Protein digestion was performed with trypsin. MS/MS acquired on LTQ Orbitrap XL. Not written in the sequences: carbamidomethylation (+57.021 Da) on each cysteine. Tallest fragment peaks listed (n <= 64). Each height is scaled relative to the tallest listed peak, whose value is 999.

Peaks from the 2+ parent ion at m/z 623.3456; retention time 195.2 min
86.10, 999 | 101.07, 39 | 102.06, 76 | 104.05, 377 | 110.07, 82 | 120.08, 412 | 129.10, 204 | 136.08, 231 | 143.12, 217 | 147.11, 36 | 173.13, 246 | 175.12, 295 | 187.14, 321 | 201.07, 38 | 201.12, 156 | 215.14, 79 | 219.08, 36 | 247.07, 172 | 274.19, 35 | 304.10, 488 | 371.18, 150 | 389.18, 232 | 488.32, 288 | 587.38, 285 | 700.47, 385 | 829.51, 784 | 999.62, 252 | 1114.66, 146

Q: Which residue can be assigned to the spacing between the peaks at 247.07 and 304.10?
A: The gap amounts to 57.03; the matching residue is glycine (G) at residue mass 57.02.

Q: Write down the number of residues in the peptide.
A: 11 residues long.

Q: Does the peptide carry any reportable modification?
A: None.

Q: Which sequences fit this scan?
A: MDGIELVTLVR, 99%

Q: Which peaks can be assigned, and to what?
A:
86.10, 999 imm(L/I) | 101.07, 39 ? | 102.06, 76 imm(E) | 104.05, 377 imm(M) | 110.07, 82 ? | 120.08, 412 ? | 129.10, 204 ? | 136.08, 231 ? | 143.12, 217 ? | 147.11, 36 ? | 173.13, 246 int VT-CO | 175.12, 295 y1 | 187.14, 321 int TL-CO | 201.07, 38 ? | 201.12, 156 int VT | 215.14, 79 int TL | 219.08, 36 a2 | 247.07, 172 b2 | 274.19, 35 y2 | 304.10, 488 b3 | 371.18, 150 ? | 389.18, 232 ? | 488.32, 288 y4 | 587.38, 285 y5 | 700.47, 385 y6 | 829.51, 784 y7 | 999.62, 252 y9 | 1114.66, 146 y10

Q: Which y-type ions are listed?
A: y1, y2, y4, y5, y6, y7, y9 and y10.

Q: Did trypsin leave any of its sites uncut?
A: None.

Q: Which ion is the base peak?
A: The ion at m/z 86.10 is imm(L/I), corresponding to the immonium ion of leucine or isoleucine.